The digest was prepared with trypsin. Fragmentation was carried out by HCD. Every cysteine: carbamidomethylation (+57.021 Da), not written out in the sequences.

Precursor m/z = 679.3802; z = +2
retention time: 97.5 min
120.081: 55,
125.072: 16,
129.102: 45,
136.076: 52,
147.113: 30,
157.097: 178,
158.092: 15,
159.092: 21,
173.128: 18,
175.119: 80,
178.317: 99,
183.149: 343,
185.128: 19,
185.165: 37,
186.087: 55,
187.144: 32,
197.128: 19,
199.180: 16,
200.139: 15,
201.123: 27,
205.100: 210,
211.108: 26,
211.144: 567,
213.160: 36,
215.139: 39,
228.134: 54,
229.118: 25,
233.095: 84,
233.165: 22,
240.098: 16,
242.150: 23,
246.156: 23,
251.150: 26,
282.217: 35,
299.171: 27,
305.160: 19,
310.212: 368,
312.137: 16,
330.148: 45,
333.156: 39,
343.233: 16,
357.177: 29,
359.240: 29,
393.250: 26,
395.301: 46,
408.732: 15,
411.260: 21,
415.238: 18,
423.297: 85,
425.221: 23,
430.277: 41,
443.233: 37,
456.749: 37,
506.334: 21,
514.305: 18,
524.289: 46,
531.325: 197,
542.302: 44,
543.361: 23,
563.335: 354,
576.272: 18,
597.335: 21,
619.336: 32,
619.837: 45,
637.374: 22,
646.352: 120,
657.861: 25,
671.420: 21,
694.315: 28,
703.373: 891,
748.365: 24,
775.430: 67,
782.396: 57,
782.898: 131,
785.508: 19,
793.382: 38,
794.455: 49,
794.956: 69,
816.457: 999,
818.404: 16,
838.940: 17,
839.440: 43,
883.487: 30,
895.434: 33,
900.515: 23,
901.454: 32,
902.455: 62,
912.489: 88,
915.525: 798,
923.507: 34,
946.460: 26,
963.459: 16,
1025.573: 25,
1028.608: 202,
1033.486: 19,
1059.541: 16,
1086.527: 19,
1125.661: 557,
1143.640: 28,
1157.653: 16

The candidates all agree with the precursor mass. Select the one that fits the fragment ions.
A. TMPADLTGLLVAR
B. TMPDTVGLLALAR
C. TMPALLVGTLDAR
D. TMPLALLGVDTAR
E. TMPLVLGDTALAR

Choice E (TMPLVLGDTALAR).

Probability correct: 99%
Fragment annotation: 158.092: y1-17; 175.119: y1; 183.149: internal PL-28; 185.128: internal AL; 185.165: internal LV-28; 205.100: a2; 211.144: internal PL; 213.160: internal LV; 233.095: b2; 246.156: y2; 310.212: internal PLV; 312.137: b3-18; 330.148: b3; 359.240: y3; 408.732: y8^2; 415.238: a4; 423.297: internal PLVL; 425.221: b4-18; 430.277: y4; 443.233: b4; 514.305: a5; 524.289: b5-18; 531.325: y5; 542.302: b5; 563.335: y11^2; 637.374: b6-18; 646.352: y6; 703.373: y7; 816.457: y8; 915.525: y9; 1028.608: y10; 1125.661: y11
Probable second peptide in the scan: ANQNFLALQSQLEGTENR (3+), giving 186.087: b2; 576.272: y5; 818.404: y7; 946.460: y8; 1033.486: y9